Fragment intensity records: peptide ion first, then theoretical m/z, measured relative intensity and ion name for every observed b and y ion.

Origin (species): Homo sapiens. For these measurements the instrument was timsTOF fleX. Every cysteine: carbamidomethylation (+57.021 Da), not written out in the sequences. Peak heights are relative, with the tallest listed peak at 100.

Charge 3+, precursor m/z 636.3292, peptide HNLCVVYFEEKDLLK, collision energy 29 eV
-----
- MZ 488.308 INT 52 <y4>
- MZ 511.282 INT 92 <y8^2>
- MZ 525.224 INT 43 <b4>
- MZ 592.814 INT 45 <y9^2>
- MZ 616.403 INT 14 <y5>
- MZ 624.292 INT 35 <b5>
- MZ 642.348 INT 46 <y10^2>
- MZ 723.361 INT 67 <b6>
- MZ 745.445 INT 38 <y6>
- MZ 767.853 INT 61 <b12^2>
- MZ 771.897 INT 19 <y12^2>
- MZ 824.395 INT 46 <b13^2>
- MZ 828.439 INT 51 <y13^2>
- MZ 874.488 INT 19 <y7>
- MZ 880.937 INT 100 <b14^2>
- MZ 885.461 INT 75 <y14^2>
- MZ 886.424 INT 38 <b7>
- MZ 1021.556 INT 68 <y8>
- MZ 1033.492 INT 21 <b8>
- MZ 1184.620 INT 26 <y9>
- MZ 1283.688 INT 44 <y10>
- MZ 1291.578 INT 10 <b10>
-----

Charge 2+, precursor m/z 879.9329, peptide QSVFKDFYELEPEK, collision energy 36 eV
-----
- MZ 373.208 INT 100 <y3>
- MZ 590.330 INT 46 <b5>
- MZ 615.335 INT 82 <y5>
- MZ 744.377 INT 69 <y6>
- MZ 852.425 INT 45 <b7>
- MZ 1169.536 INT 28 <y9>
- MZ 1257.615 INT 53 <b10>
- MZ 1297.631 INT 51 <y10>
- MZ 1386.658 INT 9 <b11>
-----

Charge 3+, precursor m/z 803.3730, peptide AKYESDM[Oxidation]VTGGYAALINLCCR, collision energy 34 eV
-----
- MZ 474.741 INT 23 <y7^2>
- MZ 495.180 INT 71 <y3>
- MZ 608.264 INT 22 <y4>
- MZ 695.303 INT 100 <b13^2>
- MZ 722.307 INT 36 <y5>
- MZ 730.822 INT 56 <b14^2>
- MZ 787.364 INT 46 <b15^2>
- MZ 835.391 INT 40 <y6>
- MZ 843.906 INT 38 <b16^2>
- MZ 948.475 INT 32 <y7>
- MZ 1019.513 INT 10 <y8>
- MZ 1090.550 INT 48 <y9>
-----

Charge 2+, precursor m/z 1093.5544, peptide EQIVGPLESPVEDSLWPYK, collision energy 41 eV
-----
- MZ 258.108 INT 76 <b2>
- MZ 371.193 INT 72 <b3>
- MZ 407.229 INT 100 <y3>
- MZ 593.308 INT 70 <y4>
- MZ 866.462 INT 24 <b8>
- MZ 953.494 INT 50 <b9>
- MZ 1037.494 INT 11 <y8>
- MZ 1233.615 INT 71 <y10>
- MZ 1278.658 INT 50 <b12>
-----

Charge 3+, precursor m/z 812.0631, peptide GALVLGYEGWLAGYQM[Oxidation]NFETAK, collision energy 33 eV
-----
- MZ 319.198 INT 57 <y3>
- MZ 341.218 INT 66 <b4>
- MZ 448.240 INT 48 <y4>
- MZ 454.302 INT 21 <b5>
- MZ 492.726 INT 63 <y8^2>
- MZ 511.324 INT 50 <b6>
- MZ 574.258 INT 85 <y9^2>
- MZ 595.309 INT 35 <y5>
- MZ 602.769 INT 58 <y10^2>
- MZ 638.287 INT 32 <y11^2>
- MZ 674.387 INT 50 <b7>
- MZ 694.829 INT 32 <y12^2>
- MZ 709.352 INT 68 <y6>
- MZ 787.869 INT 50 <y13^2>
- MZ 803.430 INT 45 <b8>
- MZ 816.380 INT 100 <y14^2>
- MZ 856.387 INT 68 <y7>
- MZ 860.451 INT 12 <b9>
- MZ 880.901 INT 52 <y15^2>
- MZ 962.433 INT 51 <y16^2>
- MZ 984.445 INT 75 <y8>
- MZ 990.943 INT 72 <y17^2>
- MZ 1046.531 INT 58 <b10>
- MZ 1047.485 INT 69 <y18^2>
- MZ 1097.020 INT 75 <y19^2>
- MZ 1159.615 INT 32 <b11>
- MZ 1204.530 INT 54 <y10>
- MZ 1230.652 INT 11 <b12>
- MZ 1275.567 INT 10 <y11>
- MZ 1287.673 INT 62 <b13>
- MZ 1388.651 INT 45 <y12>
-----

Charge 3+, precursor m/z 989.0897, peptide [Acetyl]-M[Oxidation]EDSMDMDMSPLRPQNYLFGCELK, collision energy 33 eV
-----
- MZ 434.123 INT 52 <b3>
- MZ 521.155 INT 77 <b4>
- MZ 606.292 INT 57 <y5>
- MZ 652.195 INT 29 <b5>
- MZ 684.834 INT 70 <y11^2>
- MZ 753.360 INT 66 <y6>
- MZ 767.222 INT 49 <b6>
- MZ 799.304 INT 100 <b13^2>
- MZ 819.427 INT 61 <y13^2>
- MZ 866.444 INT 77 <y7>
- MZ 867.953 INT 96 <y14^2>
- MZ 898.263 INT 52 <b7>
- MZ 911.469 INT 18 <y15^2>
- MZ 976.990 INT 47 <y16^2>
- MZ 1013.290 INT 61 <b8>
- MZ 1029.507 INT 43 <y8>
- MZ 1034.503 INT 70 <y17^2>
- MZ 1100.023 INT 57 <y18^2>
- MZ 1106.954 INT 39 <b18^2>
- MZ 1144.330 INT 73 <b9>
- MZ 1157.537 INT 84 <y19^2>
- MZ 1231.362 INT 58 <b10>
- MZ 1266.573 INT 51 <y21^2>
- MZ 1289.015 INT 71 <b21^2>
- MZ 1324.087 INT 78 <y22^2>
- MZ 1368.662 INT 31 <y11>
- MZ 1388.608 INT 73 <y23^2>
- MZ 1441.499 INT 30 <b12>
- MZ 1597.600 INT 14 <b13>
-----

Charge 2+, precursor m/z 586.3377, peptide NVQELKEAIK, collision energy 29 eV
-----
- MZ 260.197 INT 49 <y2>
- MZ 331.234 INT 47 <y3>
- MZ 342.177 INT 10 <b3>
- MZ 460.277 INT 60 <y4>
- MZ 471.220 INT 82 <b4>
- MZ 584.304 INT 67 <b5>
- MZ 588.372 INT 47 <y5>
- MZ 701.456 INT 100 <y6>
- MZ 830.498 INT 60 <y7>
- MZ 841.441 INT 11 <b7>
- MZ 912.479 INT 69 <b8>
- MZ 958.557 INT 22 <y8>
- MZ 1025.563 INT 49 <b9>
-----